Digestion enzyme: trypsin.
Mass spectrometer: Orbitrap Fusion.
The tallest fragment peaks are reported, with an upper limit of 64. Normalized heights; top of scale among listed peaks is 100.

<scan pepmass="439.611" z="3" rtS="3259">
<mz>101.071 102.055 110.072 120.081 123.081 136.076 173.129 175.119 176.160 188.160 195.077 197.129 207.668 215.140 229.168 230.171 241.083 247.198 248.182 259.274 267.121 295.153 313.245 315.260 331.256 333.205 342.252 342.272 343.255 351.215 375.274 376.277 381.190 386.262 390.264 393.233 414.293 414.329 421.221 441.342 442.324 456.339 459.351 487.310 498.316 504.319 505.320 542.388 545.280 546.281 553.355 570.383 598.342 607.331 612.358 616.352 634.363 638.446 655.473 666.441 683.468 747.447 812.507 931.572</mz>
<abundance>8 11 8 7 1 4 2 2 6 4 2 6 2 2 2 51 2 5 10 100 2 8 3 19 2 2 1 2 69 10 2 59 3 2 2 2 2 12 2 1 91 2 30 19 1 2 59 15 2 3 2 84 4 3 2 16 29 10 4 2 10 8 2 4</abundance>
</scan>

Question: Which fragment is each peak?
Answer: 376.277 (y(1) +K[+229.1629]) | 505.320 (y(2) +E) | 634.363 (y(3) +E) | 747.447 (y(4) +L) | 343.255 (b(1) +[+229.1629]-L) | 442.324 (b(2) +V) | 570.383 (b(3) +Q) | 683.468 (b(4) +L) | 812.507 (b(5) +E) | 487.310 (y(2)-H2O) | 616.352 (y(3)-H2O) | 553.355 (b(3)-NH3) | 666.441 (b(4)-NH3) | 315.260 (a(1)) | 414.329 (a(2)) | 542.388 (a(3)) | 655.473 (a(4)) | 101.071 (imm Q) | 102.055 (imm E) | 230.171 (cleaved tag)

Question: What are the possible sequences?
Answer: [+229.1629]-LVQLEEK[+229.1629] [firm]

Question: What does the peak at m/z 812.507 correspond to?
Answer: The ion at m/z 812.507 is b(5), corresponding to the first 5 residues (LVQLE), charge 1+.